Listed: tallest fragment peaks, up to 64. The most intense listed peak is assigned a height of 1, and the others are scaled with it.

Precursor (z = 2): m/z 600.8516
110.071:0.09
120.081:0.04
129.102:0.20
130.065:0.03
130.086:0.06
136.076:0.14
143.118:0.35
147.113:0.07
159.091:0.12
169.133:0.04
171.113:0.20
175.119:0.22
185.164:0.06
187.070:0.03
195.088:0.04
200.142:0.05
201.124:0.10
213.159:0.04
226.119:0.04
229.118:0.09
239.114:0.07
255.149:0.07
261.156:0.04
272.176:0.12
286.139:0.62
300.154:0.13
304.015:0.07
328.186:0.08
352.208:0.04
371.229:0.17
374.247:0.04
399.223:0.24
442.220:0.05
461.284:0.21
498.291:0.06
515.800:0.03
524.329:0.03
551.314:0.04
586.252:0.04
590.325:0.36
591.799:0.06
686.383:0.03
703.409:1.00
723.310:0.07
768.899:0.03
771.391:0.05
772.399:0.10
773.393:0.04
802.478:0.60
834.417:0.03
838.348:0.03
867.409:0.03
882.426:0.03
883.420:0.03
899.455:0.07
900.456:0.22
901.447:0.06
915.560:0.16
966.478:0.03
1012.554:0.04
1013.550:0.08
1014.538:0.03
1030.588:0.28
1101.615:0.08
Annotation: 175.119 [y1], 374.247 [y3], 461.284 [y4], 590.325 [y5], 703.409 [y6], 352.208 [y6^2+], 802.478 [y7], 915.560 [y8], 1030.588 [y9], 515.800 [y9^2+], 1101.615 [y10], 551.314 [y10^2+], 171.113 [b2], 286.139 [b3], 399.223 [b4], 498.291 [b5], 686.383 [y6-NH3], 143.118 [a2], 371.229 [a4], 185.164 [LV-CO internal], 187.070 [AD internal], 201.124 [DL-CO internal], 213.159 [LV internal], 229.118 [DL internal], 300.154 [ADL internal], 328.186 [DLV internal]
ID: VADLVIESAKR 0.99
Modified residues: none; Precursor mass error: +1.0 ppm; Bond coverage: 9 of 10; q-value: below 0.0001; Source protein: Transcription termination factor Rho (rho, A0AAI8QH47); Stretches of unproven order: A9-K10

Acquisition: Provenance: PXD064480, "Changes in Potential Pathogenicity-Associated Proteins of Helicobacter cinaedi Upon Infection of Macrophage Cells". Organism: Helicobacter cinaedi CCUG 18818 = ATCC BAA-847. Sample details: strain: ATCC BAA-847. Enzymatic digestion was performed using trypsin. The spectra were recorded on Q Exactive HF.